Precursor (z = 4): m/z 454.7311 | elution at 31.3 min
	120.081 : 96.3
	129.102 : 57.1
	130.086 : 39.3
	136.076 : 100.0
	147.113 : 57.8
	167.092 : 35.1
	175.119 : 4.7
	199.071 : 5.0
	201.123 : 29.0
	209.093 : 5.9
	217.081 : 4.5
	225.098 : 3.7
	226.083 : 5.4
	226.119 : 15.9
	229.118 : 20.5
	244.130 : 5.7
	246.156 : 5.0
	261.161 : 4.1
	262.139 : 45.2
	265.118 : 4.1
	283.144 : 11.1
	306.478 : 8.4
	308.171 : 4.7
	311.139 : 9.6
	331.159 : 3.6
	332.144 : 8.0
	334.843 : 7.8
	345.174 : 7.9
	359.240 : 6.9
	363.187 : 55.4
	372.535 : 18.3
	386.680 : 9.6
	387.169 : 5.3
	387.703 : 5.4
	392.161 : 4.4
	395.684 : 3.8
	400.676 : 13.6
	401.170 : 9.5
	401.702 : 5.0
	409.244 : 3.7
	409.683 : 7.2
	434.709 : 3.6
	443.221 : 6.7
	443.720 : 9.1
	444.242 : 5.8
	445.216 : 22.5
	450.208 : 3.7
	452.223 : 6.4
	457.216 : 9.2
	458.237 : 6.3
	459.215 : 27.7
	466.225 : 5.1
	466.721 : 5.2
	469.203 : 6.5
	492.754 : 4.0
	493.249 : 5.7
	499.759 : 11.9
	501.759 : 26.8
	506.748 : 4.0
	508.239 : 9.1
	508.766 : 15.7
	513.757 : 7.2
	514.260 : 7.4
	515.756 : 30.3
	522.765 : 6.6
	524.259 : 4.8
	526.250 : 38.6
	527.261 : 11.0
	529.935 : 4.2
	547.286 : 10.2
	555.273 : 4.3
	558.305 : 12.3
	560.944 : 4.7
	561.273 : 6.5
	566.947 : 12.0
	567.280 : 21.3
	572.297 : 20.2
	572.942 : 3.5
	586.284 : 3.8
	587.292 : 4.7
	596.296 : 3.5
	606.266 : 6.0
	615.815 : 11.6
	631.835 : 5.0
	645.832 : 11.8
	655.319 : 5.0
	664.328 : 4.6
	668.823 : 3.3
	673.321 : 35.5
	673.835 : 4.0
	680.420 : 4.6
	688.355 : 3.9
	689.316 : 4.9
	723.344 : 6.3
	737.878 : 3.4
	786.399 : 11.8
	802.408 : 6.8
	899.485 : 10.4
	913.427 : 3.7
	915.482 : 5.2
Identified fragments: y1 147.113 | y2 262.139 | y3 363.187 | y4 526.250 | y5 673.321 | y6 786.399 | y7 899.485 | y8 2+ 547.286 | y9 2+ 615.815 | y12 3+ 529.935 | b2 229.118 | b5 586.284 | b6 723.344 | b7 2+ 459.215 | b7 3+ 306.478 | b8 2+ 515.756 | b9 2+ 572.297 | b10 2+ 645.832 | y1-H2O 129.102 | y1-NH3 130.086 | y2-H2O 244.130 | y3-H2O 345.174 | y4-H2O 508.239 | y10-H2O 2+ 664.328 | b7-H2O 2+ 450.208 | b8-H2O 2+ 506.748 | a2 201.123 | internal TD-H2O 199.071 | internal TD 217.081 | internal IF 261.161 | internal YT 265.118 | internal FY-CO 283.144 | internal H[Carbamidomethyl]L 308.171 | internal FY 311.139 | internal HH[Carbamidomethyl] 332.144 | immonium F 120.081 | immonium Y 136.076
Plausible peptides:
- VENKDHH[Carbamidomethyl]LIFYTDK (confidence 0.85)
Error: +0.1 ppm; Explained intensity: 62%; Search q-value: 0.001; Precursor neutral mass: 1814.895 Da

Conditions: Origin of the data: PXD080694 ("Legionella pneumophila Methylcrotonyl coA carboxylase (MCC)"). Organisms in this study: Legionella pneumophila subsp. pneumophila and Legionella pneumophila subsp. pneumophila str. Philadelphia 1. Sample details: strain: Philadelphia 1 (ATCC 33152); extract: StrepXT affinity purification, SDS-PAGE gel band. Proteins were cut into peptides with trypsin. The mass spectrometer was Orbitrap Exploris 240.